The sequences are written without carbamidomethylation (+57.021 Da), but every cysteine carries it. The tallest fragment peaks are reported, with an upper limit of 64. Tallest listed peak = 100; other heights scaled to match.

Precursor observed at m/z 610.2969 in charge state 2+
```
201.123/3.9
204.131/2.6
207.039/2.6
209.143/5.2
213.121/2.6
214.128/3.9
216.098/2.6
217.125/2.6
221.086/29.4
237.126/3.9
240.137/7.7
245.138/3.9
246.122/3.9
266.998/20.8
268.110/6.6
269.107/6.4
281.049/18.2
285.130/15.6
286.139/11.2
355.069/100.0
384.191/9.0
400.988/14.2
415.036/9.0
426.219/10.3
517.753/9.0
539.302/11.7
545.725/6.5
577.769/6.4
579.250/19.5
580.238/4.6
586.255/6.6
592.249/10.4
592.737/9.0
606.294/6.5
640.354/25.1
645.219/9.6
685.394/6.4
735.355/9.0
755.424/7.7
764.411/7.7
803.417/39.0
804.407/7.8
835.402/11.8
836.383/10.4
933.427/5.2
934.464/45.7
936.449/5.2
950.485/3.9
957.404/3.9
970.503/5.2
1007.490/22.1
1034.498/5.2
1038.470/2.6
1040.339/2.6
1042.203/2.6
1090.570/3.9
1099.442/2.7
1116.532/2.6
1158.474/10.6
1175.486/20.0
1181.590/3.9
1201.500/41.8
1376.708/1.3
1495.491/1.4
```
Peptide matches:
#1 EGVMYTINHR: 0.99
Calculated monoisotopic mass: 1218.5815 Da; Error: -1.9 ppm; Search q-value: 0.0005; Observed mass: 1218.579 Da; Order not shown by the fragments: E1-V3, N8-R10
Interpreted peaks: {"934.464": "y7", "803.417": "y6", "640.354": "y5", "539.302": "y4", "286.139": "b3", "426.219": "y3", "580.238": "b5"}

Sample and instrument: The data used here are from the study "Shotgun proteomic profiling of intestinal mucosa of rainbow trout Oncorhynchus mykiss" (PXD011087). Derived from Oncorhynchus mykiss. Sample details: material: posterior intestinal mucosa; treatment: mock exposure (sterile tryptic soya broth); time: 3 days post exposure; extract: FASP tryptic digest. Proteolysis was carried out with trypsin. What were the spectra measured on? TripleTOF 5600.